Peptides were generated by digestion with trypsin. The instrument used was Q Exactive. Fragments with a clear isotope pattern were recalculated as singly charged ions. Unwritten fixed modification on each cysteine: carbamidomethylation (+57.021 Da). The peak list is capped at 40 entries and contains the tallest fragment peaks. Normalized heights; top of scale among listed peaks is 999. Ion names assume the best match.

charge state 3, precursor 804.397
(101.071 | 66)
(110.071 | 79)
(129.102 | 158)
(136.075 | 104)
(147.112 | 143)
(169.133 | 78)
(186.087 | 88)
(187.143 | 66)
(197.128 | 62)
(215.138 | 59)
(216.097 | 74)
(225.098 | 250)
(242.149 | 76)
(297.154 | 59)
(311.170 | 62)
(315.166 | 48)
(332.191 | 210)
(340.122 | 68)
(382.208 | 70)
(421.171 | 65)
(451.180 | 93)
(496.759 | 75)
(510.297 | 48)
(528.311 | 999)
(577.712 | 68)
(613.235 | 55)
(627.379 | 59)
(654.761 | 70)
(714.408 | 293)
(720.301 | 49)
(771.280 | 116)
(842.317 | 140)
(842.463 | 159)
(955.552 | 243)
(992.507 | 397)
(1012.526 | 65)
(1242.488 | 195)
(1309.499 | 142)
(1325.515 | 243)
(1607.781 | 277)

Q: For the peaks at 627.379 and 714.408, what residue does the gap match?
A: It works out to 87.029, which fits serine (S) (residue mass 87.032).

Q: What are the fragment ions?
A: y1 +K at 147.112; y3 +GQ at 332.191; y5 +PV at 528.311; y6 +V at 627.379; y7 +S at 714.408; y8 +Q at 842.463; y9 +L at 955.552; b2 +SH at 225.098; b3 +D at 340.122; b7 at 771.280; b8 +A at 842.317; b12 at 1242.488; y1-H2O at 129.102; y3-NH3 at 315.166; b11-NH3²⁺ at 577.712; b12-NH3²⁺ at 613.235; b13-H2O at 1325.515; b14-NH3²⁺ at 720.301; internal VP-CO at 169.133; internal NA at 186.087; internal TI-CO at 187.143; internal VP at 197.128; internal TI at 215.138; internal TN at 216.097; internal LQ at 242.149; internal PVGQ at 382.208; imm Q at 101.071; imm H at 110.071

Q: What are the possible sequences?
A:
#1 SHDTTNDATNNATILQSVPVGQK (confident, 99%)

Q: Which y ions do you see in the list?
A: y1, y3, y5, y6, y7, y8 and y9.

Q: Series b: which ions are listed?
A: b2, b3, b7, b8 and b12.

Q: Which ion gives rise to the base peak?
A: m/z 528.311 is identified as y5, representing the last 5 residues (PVGQK), charge 1+.

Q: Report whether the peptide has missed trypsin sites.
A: None present.